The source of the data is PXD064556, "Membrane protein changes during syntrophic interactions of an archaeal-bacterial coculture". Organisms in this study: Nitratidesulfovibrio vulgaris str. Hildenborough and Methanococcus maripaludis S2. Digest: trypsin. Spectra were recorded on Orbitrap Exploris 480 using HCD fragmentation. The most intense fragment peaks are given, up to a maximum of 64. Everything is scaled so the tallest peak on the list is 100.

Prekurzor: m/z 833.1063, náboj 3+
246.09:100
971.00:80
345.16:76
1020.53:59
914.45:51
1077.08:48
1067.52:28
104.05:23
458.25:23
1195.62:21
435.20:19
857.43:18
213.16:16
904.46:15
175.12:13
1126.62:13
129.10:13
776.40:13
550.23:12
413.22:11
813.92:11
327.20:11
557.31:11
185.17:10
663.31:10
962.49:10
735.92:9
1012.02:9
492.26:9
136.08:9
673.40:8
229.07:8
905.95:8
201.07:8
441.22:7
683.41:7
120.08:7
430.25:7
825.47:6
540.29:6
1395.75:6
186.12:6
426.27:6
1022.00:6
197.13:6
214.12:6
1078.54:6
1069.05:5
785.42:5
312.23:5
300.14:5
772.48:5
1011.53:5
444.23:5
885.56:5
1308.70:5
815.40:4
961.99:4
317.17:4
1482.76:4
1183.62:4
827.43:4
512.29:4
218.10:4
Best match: MNVLVINSGSSSIKYQLIDMER
P(correct): 99%
Modifications: none
Molecular formula: C107H181N29O35S2
Calculated mass: 2496.2716 Da
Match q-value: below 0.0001
Source protein: Acetate kinase (ackA, Q726S6)
Species: Nitratidesulfovibrio vulgaris
Observed mass: 2496.297 Da
Residues whose order the peaks leave open: G9-S10, M20-E21
Marked peaks: 104.05 M immonium | 136.08 Y immonium | 175.12 y1 | 185.17 int(VL-28) | 186.12 int(NV-28) | 213.16 int(VL) | 214.12 int(NV) | 218.10 a2 | 229.07 b2-17 | 246.09 b2 | 312.23 int(VLV) | 317.17 a3 | 327.20 int(NVL) | 345.16 b3 | 426.27 int(NVLV) | 430.25 a4 | 435.20 y3 | 441.22 b4-17 | 458.25 b4 | 540.29 b5-17 | 550.23 y4 | 557.31 b5 | 663.31 y5 | 776.40 y6 | 813.92 y14(2+) | 857.43 y15(2+) | 904.46 y7 | 905.95 y16-17(2+) | 914.45 y16(2+) | 961.99 y17-18(2+) | 962.49 y17-17(2+) | 971.00 y17(2+) | 1011.53 y18-18(2+) | 1012.02 y18-17(2+) | 1020.53 y18(2+) | 1067.52 y8 | 1077.08 y19(2+) | 1126.62 y20(2+) | 1183.62 y21(2+) | 1195.62 y9 | 1308.70 y10 | 1395.75 y11 | 1482.76 y12